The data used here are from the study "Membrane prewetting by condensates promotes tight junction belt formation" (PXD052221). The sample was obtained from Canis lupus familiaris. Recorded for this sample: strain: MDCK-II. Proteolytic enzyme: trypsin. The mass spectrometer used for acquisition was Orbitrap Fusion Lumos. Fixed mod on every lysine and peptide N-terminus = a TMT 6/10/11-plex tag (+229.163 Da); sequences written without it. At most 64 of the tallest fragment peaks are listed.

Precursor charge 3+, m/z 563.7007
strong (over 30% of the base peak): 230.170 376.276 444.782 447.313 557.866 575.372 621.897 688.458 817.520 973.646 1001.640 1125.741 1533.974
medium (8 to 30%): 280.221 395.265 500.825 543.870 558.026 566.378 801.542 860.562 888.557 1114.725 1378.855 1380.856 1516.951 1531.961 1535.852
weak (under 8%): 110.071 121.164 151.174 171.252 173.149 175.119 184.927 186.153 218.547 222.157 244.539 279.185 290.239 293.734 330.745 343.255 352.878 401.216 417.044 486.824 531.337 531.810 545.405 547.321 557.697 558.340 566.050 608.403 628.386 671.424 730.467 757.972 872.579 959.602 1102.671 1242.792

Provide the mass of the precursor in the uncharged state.
1688.080 Da, from (m/z − 1.00728) × 3.

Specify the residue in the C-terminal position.
K, lysine.

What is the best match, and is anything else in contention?
KTEALLQAK [99%]

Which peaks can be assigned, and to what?
y1: 376.276
y2: 447.313
y3: 575.372
y4: 688.458
y5: 801.542
y6: 872.579
y8: 1102.671
b3: 817.520
b4: 888.557
b4 2+: 444.782
b5: 1001.640
b6: 1114.725
b6 2+: 557.866
b7: 1242.792
b7 2+: 621.897
y4-NH3: 671.424
a4: 860.562
a5: 973.646
precursor-H2O 3+: 557.697
precursor-NH3 3+: 558.026
intact tag: 230.170

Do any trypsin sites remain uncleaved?
Total missed: 1 (after K1).

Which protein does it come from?
Golgin A4 (GOLGA4, A0A8P0PQR9), residues 1275 to 1283.